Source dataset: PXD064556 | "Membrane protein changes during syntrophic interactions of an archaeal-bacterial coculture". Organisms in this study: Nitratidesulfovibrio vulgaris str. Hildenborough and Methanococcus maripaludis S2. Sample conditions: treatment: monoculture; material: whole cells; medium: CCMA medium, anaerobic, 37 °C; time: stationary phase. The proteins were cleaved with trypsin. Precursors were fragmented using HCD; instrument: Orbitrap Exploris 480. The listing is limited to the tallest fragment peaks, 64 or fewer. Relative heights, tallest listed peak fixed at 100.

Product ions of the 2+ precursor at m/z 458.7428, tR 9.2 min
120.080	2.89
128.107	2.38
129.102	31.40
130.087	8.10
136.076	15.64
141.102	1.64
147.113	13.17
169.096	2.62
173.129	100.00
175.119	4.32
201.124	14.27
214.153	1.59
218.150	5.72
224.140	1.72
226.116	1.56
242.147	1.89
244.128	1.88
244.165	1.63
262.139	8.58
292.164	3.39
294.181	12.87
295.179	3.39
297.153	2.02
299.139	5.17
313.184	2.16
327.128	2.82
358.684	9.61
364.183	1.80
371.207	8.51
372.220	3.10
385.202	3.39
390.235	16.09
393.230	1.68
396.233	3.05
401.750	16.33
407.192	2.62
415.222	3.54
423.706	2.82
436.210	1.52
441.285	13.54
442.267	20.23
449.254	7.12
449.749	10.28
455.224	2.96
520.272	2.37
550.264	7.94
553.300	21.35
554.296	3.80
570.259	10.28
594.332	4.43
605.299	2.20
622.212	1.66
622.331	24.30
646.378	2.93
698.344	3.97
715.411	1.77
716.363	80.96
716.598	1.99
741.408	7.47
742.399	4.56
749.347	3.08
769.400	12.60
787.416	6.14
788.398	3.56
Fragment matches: {"y1 +K": 147.113, "y2 +D": 262.139, "y3 +K": 390.235, "y4 +Y": 553.300, "y5 +Y": 716.363, "y5 2+": 358.684, "b2 +SI": 201.124, "b3 +Y": 364.183, "y1-H2O": 129.102, "y1-NH3": 130.087, "y2-H2O": 244.128, "y3-H2O": 372.220, "a2": 173.129, "internal YK": 292.164, "internal YKD": 407.192, "internal YYKD": 570.259, "immonium Y": 136.076}
Peptide: SIYYKDK
Est. probability: 99%
Precursor error: +0.9 ppm; Explained intensity: 58%; Cleavages seen: 5 of 6; Protein: H(2)/formate:CoB-CoM heterodisulfide,ferredoxin reductase subunit B1 (hdrB1, Q6LY38); Location: 189-195; Protein's organism: Methanococcus maripaludis; Measured neutral mass: 915.471 Da; Order not shown by the fragments: S1-I2